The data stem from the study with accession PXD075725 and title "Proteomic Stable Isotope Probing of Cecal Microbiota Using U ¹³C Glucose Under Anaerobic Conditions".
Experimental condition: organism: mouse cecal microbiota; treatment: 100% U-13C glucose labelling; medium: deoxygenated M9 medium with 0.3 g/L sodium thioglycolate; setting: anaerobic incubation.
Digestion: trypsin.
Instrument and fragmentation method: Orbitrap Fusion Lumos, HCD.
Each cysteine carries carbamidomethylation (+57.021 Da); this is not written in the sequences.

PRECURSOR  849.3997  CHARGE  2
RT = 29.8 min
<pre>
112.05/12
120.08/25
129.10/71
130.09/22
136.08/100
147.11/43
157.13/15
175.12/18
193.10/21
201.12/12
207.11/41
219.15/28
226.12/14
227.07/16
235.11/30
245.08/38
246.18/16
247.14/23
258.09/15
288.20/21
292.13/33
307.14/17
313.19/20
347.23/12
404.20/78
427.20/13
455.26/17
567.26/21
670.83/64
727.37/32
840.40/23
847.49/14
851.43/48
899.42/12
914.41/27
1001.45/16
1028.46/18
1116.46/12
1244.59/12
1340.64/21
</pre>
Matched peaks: imm Y 136.08, y1-H2O 129.10, y11^2 670.83, y1 147.11, b2 245.08, y12^2 727.37, parent-H2O^2 840.40, y1-NH3 130.09, y11 1340.64, int(PSK) 313.19, y8 1028.46, y2 246.18, b2-H2O 227.07, y3 347.23, y7 899.42
Suggested sequence: EDLPSKEMYEETVK, 99%
Modified residues: none; Formula: C73H116N16O28S; Calculated mass: 1696.7866 Da; Explained intensity: 46%; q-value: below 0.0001; Order not fixed by the main ion series: E1-D2, P4-K6, M8-E11